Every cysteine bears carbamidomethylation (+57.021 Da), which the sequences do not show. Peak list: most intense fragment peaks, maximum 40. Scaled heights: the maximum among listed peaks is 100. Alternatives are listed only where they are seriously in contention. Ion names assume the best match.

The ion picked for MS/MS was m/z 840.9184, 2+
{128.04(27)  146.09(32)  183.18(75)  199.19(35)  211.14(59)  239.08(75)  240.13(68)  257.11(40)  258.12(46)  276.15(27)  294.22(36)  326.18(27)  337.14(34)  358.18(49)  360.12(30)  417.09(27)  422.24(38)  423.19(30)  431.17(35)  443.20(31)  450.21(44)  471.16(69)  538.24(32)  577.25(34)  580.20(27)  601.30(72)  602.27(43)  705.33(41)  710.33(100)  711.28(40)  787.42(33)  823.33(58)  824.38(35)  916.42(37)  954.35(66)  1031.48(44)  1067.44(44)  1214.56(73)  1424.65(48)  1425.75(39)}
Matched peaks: 294.22 y2+ +FK, 538.24 y4+ +DE, 823.33 y7+ +IGD, 954.35 y8+ +M, 1067.44 y9+ +L, 1214.56 y10+ +F, 1424.65 y12+ +PI, 257.11 b2+ +QQ, 276.15 y2-H2O+, 239.08 b2-H2O+, 337.14 b3-NH3+, 450.21 b4-NH3+, 326.18 a3+, 710.33 y6+ or b6-NH3+, 824.38 y7+ iso1, 1425.75 y12+ iso1
Assignment: QQPIFLMIGDDEFK
Reliability: 0.99
Other candidates: none found
Precursor error: -0.4 ppm
Share of listed intensity explained: 43%
Cleavages seen: 7 of 13

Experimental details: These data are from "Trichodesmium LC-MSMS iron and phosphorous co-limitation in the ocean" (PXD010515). Origin (species): Trichodesmium erythraeum IMS101. The sample: strain: IMS101. The digest was prepared with trypsin. The spectra were recorded on Orbitrap Fusion. The fragment scans are low resolution (about ±0.5 m/z).